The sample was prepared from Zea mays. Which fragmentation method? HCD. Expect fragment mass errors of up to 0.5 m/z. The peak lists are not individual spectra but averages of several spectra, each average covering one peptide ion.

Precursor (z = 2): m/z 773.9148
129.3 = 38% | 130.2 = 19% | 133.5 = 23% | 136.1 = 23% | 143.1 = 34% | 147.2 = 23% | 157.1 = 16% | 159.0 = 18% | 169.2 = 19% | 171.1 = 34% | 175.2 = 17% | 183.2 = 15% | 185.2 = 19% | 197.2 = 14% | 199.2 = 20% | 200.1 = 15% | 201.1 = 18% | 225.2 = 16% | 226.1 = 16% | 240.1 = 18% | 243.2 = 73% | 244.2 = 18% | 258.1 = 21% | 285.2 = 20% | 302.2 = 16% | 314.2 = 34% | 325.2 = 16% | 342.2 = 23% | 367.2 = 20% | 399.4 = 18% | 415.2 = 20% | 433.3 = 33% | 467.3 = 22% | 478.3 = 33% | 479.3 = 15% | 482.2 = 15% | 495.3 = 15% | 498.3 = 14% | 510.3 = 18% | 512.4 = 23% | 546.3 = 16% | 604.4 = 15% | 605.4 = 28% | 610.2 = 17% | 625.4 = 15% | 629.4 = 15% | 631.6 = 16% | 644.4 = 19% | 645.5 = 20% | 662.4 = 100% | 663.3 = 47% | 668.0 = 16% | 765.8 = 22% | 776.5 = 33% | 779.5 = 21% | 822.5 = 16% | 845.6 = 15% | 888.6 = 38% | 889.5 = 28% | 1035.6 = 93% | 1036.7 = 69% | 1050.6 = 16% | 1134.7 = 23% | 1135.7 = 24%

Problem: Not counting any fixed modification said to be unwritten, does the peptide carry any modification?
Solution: None.

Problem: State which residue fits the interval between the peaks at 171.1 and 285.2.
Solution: The gap is 114.1, which matches asparagine (N), residue mass 114.0.

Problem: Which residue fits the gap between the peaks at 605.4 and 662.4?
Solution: It works out to 57.0, which fits glycine (G) (residue mass 57.0).

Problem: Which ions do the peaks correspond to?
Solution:
- y1 +K, 147.2
- y4 +GTQ, 433.3
- y6 +GD, 605.4
- y7 +G, 662.4
- y9 +II, 888.6
- y10 +F, 1035.6
- y11 +V, 1134.7
- b2 +GI, 171.1
- b3 +N, 285.2
- b5 +QV, 512.4
- y7-18, 644.4
- b5-17, 495.3
- a2, 143.1
- y7 isotope, 663.3
- y10 isotope, 1036.7

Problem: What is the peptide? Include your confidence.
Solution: GINQVFIIGGDGTQK
Match confidence: very high, 99%

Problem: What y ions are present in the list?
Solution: y1, y4, y6, y7, y9, y10 and y11.

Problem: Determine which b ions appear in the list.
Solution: b2, b3 and b5.

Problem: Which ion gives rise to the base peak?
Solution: mz=662.4; ion=y7; description=the last 7 residues (GGDGTQK), charge 1+